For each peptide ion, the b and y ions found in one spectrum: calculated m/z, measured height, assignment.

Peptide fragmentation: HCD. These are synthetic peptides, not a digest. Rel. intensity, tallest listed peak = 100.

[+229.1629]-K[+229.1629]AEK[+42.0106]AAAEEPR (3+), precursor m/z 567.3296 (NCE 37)
175.119 : 24.00 = y(1)
272.172 : 100.00 = y(2)
294.218 : 6.00 = b(1)^2
394.258 : 10.00 = b(3)^2
401.214 : 5.00 = y(3)
479.310 : 18.01 = b(4)^2
514.829 : 22.00 = b(5)^2
550.347 : 32.01 = b(6)^2
585.866 : 25.00 = b(7)^2
601.294 : 4.00 = y(5)
650.387 : 29.00 = b(8)^2
672.331 : 6.00 = y(6)
714.909 : 33.01 = b(9)^2
743.368 : 8.00 = y(7)
763.435 : 3.00 = b(10)^2
913.474 : 5.00 = y(8)

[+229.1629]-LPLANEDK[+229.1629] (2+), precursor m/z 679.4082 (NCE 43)
343.254 : 100.00 = b(1)
376.276 : 100.00 = y(1)
440.307 : 13.00 = b(2)
491.303 : 26.00 = y(2)
553.391 : 14.00 = b(3)
620.345 : 13.00 = y(3)
624.428 : 6.00 = b(4)
734.388 : 16.00 = y(4)
738.471 : 3.00 = b(5)
805.425 : 23.00 = y(5)
867.514 : 2.00 = b(6)
918.509 : 6.00 = y(6)
982.541 : 2.00 = b(7)
1015.562 : 26.00 = y(7)

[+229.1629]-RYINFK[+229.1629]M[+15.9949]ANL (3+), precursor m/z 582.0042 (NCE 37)
132.102 : 33.33 = y(1)
193.639 : 50.00 = b(1)^2
246.145 : 63.87 = y(2)
275.171 : 27.78 = b(2)^2
331.713 : 19.45 = b(3)^2
386.271 : 30.57 = b(1)
388.734 : 58.35 = b(4)^2
462.269 : 19.45 = b(5)^2
549.335 : 27.78 = b(2)
640.898 : 100.00 = b(6)^2
662.419 : 16.66 = b(3)
714.415 : 16.66 = b(7)^2
749.934 : 11.11 = b(8)^2
776.462 : 33.33 = b(4)
923.530 : 11.11 = b(5)

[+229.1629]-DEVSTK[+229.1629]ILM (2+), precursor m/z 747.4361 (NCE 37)
263.142 : 1.00 = y(2)
345.197 : 39.99 = b(1)
474.240 : 58.01 = b(2)
559.827 : 100.00 = b(6)^2
573.308 : 37.01 = b(3)
616.369 : 81.01 = b(7)^2
660.340 : 22.00 = b(4)
672.911 : 47.00 = b(8)^2
733.484 : 8.00 = y(4)
761.388 : 16.00 = b(5)
834.532 : 8.00 = y(5)
921.564 : 18.01 = y(6)
1020.632 : 9.00 = y(7)
1149.675 : 9.00 = y(8)

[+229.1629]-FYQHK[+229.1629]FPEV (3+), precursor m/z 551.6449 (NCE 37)
118.086 : 2.00 = y(1)
247.129 : 5.00 = y(2)
344.182 : 49.00 = y(3)
377.239 : 18.99 = b(1)
403.213 : 29.00 = b(4)^2
491.250 : 13.00 = y(4)
493.287 : 6.00 = y(6)^2
540.302 : 29.00 = b(2)
557.316 : 14.00 = y(7)^2
581.842 : 100.00 = b(5)^2
655.377 : 43.99 = b(6)^2
668.361 : 83.98 = b(3)
768.424 : 4.00 = b(8)^2
805.419 : 9.00 = b(4)
848.508 : 11.00 = y(5)
985.567 : 3.00 = y(6)